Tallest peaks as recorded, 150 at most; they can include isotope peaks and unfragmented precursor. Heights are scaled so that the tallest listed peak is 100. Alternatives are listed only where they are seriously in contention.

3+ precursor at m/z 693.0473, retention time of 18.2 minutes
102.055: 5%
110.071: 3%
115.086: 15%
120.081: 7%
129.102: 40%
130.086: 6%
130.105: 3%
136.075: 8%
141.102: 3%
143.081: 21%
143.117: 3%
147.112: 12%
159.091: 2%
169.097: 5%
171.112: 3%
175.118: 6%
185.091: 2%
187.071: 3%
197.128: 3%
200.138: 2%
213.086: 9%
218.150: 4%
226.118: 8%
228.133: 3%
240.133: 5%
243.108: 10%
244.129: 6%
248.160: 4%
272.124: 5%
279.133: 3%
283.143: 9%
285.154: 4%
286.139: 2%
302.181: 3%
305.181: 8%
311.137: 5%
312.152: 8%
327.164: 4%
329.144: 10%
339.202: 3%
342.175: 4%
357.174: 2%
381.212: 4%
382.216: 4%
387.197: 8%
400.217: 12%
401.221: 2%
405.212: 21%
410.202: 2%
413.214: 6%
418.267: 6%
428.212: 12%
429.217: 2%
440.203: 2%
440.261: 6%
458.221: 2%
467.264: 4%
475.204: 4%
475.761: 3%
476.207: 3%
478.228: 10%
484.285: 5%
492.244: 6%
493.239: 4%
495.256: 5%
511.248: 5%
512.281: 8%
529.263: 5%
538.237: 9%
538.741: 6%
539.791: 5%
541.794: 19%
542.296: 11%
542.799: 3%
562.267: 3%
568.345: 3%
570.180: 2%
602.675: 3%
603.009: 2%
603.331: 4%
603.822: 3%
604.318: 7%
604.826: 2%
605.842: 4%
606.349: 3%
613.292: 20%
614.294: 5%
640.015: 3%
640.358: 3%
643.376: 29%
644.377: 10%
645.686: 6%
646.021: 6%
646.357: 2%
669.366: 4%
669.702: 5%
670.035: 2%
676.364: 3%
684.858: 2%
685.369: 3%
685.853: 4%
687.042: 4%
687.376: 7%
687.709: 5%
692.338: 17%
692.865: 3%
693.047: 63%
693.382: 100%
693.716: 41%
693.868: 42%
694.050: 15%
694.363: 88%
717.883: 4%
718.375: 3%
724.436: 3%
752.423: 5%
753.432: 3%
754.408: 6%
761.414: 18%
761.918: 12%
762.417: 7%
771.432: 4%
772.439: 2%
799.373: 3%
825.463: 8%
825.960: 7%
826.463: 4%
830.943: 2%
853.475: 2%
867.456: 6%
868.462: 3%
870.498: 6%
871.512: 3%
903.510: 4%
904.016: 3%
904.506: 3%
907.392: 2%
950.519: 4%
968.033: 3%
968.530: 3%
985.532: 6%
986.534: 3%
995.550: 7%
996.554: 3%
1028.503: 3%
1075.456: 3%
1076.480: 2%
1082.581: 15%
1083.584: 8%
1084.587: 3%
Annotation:
147.112,y1 +K
248.160,y2 +T
305.181,y3 +G
418.267,y4 +L
643.376,y6 +PQ
771.432,y7 +Q
870.498,y8 +V
985.532,y9 +D
1082.581,y10 +P
541.794,y10^2+
605.842,y11^2+ +K
761.414,y14^2+ +PVD
825.463,y15^2+ +K
903.510,y17^2+ +GV
602.675,y17^3+
968.033,y18^2+ +E
645.686,y18^3+
669.366,y19^3+ +A
143.081,b2 +AA
272.124,b3 +E
329.144,b4 +G
428.212,b5 +V
752.423,b8 +KPV
867.456,b9 +D
995.550,b10 +K
604.318,b12^2+ +PD
717.883,b14^2+ +VQ
129.102,y1-H2O
130.086,y1-NH3
754.408,y7-NH3
853.475,y8-NH3
311.137,b4-H2O
410.202,b5-H2O
115.086,a2
244.129,a3
400.217,a5
724.436,a8
687.042,p-H2O^3+
687.376,p-NH3^3+
693.047,p^3+
143.117,internal LG-CO
171.112,internal LG
185.091,internal PD-CO
187.071,internal EG
197.128,internal PV
200.138,internal VQ-CO
213.086,internal PD
226.118,internal QP
228.133,internal VQ
286.139,internal EGV
339.202,internal PQL
357.174,internal AEGV
467.264,internal QPQL
102.055,immonium E
130.105,y1-H2O iso1
401.221,a5 iso1
429.217,b5 iso1
542.296,y10^2+ iso1
542.799,y10^2+ iso2
603.009,y17^3+ iso1
606.349,y11^2+ iso1
644.377,y6 iso1
646.021,y18^3+ iso1
646.357,y18^3+ iso2
669.702,y19^3+ iso1
670.035,y19^3+ iso2
687.709,p-NH3^3+ iso1
693.382,p^3+ iso1
693.716,p^3+ iso2
694.050,p^3+ iso3
753.432,b8 iso1
761.918,y14^2+ iso1
762.417,y14^2+ iso2
772.439,y7 iso1
825.960,y15^2+ iso1
826.463,y15^2+ iso2
868.462,b9 iso1
904.016,y17^2+ iso1
968.530,y18^2+ iso1
986.534,y9 iso1
996.554,b10 iso1
1083.584,y10 iso1
1084.587,y10 iso2
Interpretation: AAEGVKPVDKPDVQPQLGTK
How sure: 0.99
Next best: none close
Mods: none; Formula: C91H153N25O30; Calculated mass: 2076.1215 Da; Precursor mass error: -0.7 ppm; Intensity explained: 62%; Bonds covered: 17 of 19; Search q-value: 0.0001; Measured neutral mass: 2076.120 Da; Order taken from the database: P7-V8, P15-Q16

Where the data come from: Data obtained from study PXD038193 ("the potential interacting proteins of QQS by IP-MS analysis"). The origin of the sample is Arabidopsis thaliana. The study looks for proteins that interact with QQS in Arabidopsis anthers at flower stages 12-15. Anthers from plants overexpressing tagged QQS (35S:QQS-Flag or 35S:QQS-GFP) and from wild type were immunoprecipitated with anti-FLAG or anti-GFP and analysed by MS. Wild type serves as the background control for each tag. Sample conditions: material: anthers; time: flower stage 12-15; genotype: wild type; extract: anti-FLAG immunoprecipitation. The proteins had been digested by trypsin. The instrument in this experiment was LTQ; ions were fragmented by HCD.